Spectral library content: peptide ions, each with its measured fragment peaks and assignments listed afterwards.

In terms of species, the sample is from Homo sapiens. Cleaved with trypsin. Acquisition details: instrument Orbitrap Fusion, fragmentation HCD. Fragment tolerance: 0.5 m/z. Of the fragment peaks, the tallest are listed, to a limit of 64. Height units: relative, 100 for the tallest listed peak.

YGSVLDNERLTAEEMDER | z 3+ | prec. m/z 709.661
    129.2 8
    136.1 82 (immonium Y)
    159.2 16
    175.1 20 (y1)
    193.2 12 (a2)
    199.2 21
    201.1 15
    221.1 30 (b2)
    227.2 14
    229.2 7
    243.2 8
    290.2 21 (b3-H2O)
    304.2 53 (y2)
    308.2 21 (b3)
    332.2 7
    361.2 13
    379.3 7 (a4)
    389.2 10 (b4-H2O)
    407.3 6 (b4)
    413.2 4
    414.2 7
    431.3 4
    475.3 4
    485.4 5
    527.4 4
    550.3 6 (y4)
    561.3 7
    579.4 4
    589.4 3
    598.5 4
    625.5 8
    641.6 6
    672.9 4
    678.6 4
    679.3 7 (y5)
    689.7 6 (y11++)
    701.3 7
    704.4 6
    747.1 31 (y12++)
    748.0 7
    804.6 53 (y13++)
    805.5 15
    841.2 23
    842.1 14
    861.1 100 (y14++)
    862.0 35
    910.6 28 (y15++)
    954.1 51 (y16++)
    955.1 24
    961.7 19
    982.7 80 (y17++)
    983.5 34
    1025.9 3
    1026.8 7
    1027.7 4
    1080.6 5
    1081.6 5
    1093.5 3 (y9)
    1189.6 4
    1217.7 3
    1218.7 3
    1304.7 5
    1417.6 8
    1418.7 5
Match probability: 99%